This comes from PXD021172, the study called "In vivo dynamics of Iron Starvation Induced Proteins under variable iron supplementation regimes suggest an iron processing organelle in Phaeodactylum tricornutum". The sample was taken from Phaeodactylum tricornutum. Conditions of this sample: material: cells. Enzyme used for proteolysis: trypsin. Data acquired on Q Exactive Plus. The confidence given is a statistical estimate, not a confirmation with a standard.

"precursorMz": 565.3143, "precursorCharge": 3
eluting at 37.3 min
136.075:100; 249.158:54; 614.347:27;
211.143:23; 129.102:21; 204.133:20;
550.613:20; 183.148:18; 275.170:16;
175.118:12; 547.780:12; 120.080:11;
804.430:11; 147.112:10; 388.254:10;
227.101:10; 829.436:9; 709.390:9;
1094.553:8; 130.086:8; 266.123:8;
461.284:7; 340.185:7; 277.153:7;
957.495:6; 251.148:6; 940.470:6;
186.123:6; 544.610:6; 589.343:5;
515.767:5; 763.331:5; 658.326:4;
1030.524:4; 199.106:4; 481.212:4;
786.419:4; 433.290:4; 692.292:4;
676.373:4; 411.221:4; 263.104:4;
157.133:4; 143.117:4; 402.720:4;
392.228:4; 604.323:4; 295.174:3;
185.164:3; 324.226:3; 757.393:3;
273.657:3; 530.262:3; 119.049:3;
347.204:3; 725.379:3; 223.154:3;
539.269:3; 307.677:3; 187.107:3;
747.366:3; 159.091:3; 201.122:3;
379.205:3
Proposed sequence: LYPLIHQSQPELAGK
Match confidence: secure, 99%
Also possible: nothing close
Mods: none
Formula: C78H124N20O22
Mass error: +0.7 ppm
Backbone bonds with an ion: 10 of 14
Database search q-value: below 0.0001
Protein: Polyadenylate-binding protein (PHATRDRAFT_23959, B7GDQ3)
Observed mass: 1692.921 Da
Residues whose order the peaks leave open: L1-Y2, P3-L4, S8-Q9, P10-E11
Matched peaks: 136.075: imm. Y, 249.158: a2, 614.347: y6, 211.143: int. PL, 129.102: y1-H2O, 204.133: y2, 183.148: int. PL-CO, 275.170: y3, 547.780: y10^2, 147.112: y1, 388.254: y4, 227.101: int. PE, 829.436: y8, 709.390: y13^2, 1094.553: y10, 130.086: y1-NH3, 266.123: int. HQ, 461.284: int. PLIH, 340.185: int. PEL, 277.153: b2, 957.495: y9, 251.148: int. IH, 940.470: y9-NH3, 186.123: y2-H2O, 589.343: int. PLIHQ, 199.106: int. PE-CO, 481.212: int. HQSQ, 676.373: int. PLIHQS, 411.221: int. PELA, 604.323: y11^2, 324.226: int. PLI, 725.379: y7-NH3, 223.154: int. IH-CO, 539.269: y10-NH3^2, 307.677: y6^2, 187.107: y2-NH3, 379.205: int. IHQ